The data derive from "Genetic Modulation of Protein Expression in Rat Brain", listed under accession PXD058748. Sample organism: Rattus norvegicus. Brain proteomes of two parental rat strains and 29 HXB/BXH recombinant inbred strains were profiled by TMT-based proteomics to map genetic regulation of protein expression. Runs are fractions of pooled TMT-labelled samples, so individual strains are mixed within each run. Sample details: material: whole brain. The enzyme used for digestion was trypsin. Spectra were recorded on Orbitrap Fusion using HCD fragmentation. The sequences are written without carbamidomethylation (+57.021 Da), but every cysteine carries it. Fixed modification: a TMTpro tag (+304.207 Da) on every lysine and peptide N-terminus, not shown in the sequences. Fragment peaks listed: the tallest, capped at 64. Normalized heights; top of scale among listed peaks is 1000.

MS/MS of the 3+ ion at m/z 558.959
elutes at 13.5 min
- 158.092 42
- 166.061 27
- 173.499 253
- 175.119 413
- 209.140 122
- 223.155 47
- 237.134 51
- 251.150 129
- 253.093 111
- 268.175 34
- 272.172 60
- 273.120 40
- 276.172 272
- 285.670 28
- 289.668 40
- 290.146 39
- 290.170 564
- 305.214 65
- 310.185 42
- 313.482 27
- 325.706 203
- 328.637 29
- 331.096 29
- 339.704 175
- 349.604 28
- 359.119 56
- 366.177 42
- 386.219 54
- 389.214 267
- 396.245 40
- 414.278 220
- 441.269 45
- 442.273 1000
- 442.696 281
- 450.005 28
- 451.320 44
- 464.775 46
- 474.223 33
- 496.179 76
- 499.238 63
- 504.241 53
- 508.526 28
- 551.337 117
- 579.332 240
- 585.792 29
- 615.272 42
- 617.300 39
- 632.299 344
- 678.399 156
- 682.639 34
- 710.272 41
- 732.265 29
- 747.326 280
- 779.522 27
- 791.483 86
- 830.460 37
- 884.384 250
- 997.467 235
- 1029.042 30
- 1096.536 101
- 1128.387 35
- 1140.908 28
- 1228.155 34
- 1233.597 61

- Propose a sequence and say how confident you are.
    HHVLHDQDVDR 0.99

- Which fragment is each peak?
  158.09: y1-NH3+
175.12: y1+
209.14: int. HV-CO
223.16: int. LH-CO
237.13: int. HV
251.15: int. LH
253.09: int. HD
273.12: y2-NH3+
290.15: y2+
290.17: b2++
305.21: intact tag
339.70: b3++
359.12: int. DQD
366.18: int. LHD
389.21: y3+
396.25: b4++
414.28: a1+
442.27: b1+
442.70: y7++
464.78: b5++
496.18: int. HDQD
499.24: y8++
504.24: y4+
551.34: a2+
579.33: b2+
615.27: y5-NH3+
617.30: y10++
632.30: y5+
678.40: b3+
747.33: y6+
791.48: b4+
884.38: y7+
997.47: y8+
1096.54: y9+
1233.60: y10+

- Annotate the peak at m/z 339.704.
  Peak at m/z 339.704, assigned b3++: the first 3 residues (HHV), charge 2+.

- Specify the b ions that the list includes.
  b1, b2, b3, b4 and b5.